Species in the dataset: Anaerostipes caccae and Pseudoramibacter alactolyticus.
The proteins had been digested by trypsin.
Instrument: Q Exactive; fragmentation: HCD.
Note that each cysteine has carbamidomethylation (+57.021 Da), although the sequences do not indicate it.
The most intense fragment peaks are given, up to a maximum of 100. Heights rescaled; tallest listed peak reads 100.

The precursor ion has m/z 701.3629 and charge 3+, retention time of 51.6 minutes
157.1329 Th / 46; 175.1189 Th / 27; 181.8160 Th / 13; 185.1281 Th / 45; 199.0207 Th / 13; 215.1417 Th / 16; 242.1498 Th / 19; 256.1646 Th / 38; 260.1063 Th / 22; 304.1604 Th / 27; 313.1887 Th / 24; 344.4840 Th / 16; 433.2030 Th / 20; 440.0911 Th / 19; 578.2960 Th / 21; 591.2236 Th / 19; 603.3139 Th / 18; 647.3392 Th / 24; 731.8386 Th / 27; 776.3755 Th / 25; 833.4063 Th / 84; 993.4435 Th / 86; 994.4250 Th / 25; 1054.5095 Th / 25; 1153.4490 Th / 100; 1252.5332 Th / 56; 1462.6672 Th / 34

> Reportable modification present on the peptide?
No modifications to list.

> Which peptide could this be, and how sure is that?
ALALGLTPIVCCGETLEER
Match confidence: very strong, 99%

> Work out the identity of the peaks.
157.1329 -> a2; 175.1189 -> y1; 185.1281 -> b2; 242.1498 -> int ALG; 256.1646 -> b3; 260.1063 -> int VC; 304.1604 -> y2; 433.2030 -> y3; 647.3392 -> y5; 731.8386 -> y12++; 776.3755 -> y6; 833.4063 -> y7; 993.4435 -> y8; 1153.4490 -> y9; 1252.5332 -> y10; 1462.6672 -> y12

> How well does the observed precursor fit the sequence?
From the calculated m/z, 701.3589, an error of +5.8 ppm follows.